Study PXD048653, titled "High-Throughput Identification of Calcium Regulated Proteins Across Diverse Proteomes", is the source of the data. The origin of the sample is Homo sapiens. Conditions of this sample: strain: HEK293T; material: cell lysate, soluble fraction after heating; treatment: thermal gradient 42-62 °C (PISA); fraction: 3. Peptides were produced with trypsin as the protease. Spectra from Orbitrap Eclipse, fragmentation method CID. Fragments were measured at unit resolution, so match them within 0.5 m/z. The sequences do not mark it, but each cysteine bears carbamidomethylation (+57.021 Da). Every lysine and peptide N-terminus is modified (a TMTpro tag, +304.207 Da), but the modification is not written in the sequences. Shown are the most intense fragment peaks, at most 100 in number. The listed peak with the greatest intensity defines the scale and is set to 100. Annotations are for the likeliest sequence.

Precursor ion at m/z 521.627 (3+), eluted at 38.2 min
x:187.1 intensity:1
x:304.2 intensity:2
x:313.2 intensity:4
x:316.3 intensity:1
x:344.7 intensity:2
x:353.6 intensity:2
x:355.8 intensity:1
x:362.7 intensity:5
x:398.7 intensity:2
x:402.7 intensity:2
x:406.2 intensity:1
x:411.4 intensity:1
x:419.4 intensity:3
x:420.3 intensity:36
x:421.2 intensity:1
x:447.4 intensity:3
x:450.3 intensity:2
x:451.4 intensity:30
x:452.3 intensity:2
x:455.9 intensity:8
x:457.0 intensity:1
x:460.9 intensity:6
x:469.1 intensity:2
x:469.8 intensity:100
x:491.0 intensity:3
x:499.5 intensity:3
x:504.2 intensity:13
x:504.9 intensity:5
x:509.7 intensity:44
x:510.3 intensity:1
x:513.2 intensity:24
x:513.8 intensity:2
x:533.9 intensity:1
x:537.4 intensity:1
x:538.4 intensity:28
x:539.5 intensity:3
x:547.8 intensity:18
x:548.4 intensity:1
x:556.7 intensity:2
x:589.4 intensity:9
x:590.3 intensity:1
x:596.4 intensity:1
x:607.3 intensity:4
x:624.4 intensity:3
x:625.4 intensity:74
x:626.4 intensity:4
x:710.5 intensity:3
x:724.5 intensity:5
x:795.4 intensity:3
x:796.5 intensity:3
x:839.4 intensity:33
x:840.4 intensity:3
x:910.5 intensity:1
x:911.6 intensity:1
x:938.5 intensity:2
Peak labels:
  451.4 y1+
  538.4 y2+
  625.4 y3+
  313.2 y3++
  724.5 y4+
  362.7 y4++
  710.5 b4+
  839.4 b5+
  420.3 b5++
  938.5 b6+
  469.8 b6++
  513.2 b7++
  556.7 b8++
  607.3 y3-H2O+
  460.9 b6-H2O++
  504.2 b7-H2O++
  547.8 b8-H2O++
  452.3 y1+ 13C
  539.5 y2+ 13C
  626.4 y3+ 13C
  840.4 b5+ 13C
Ranking:
1) GFSNEVSSK	99%
Monoisotopic mass: 1561.8597 Da
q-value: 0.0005
Protein match: Nuclear speckle splicing regulatory protein 1 (NSRP1, Q9H0G5)
Protein positions: 216-224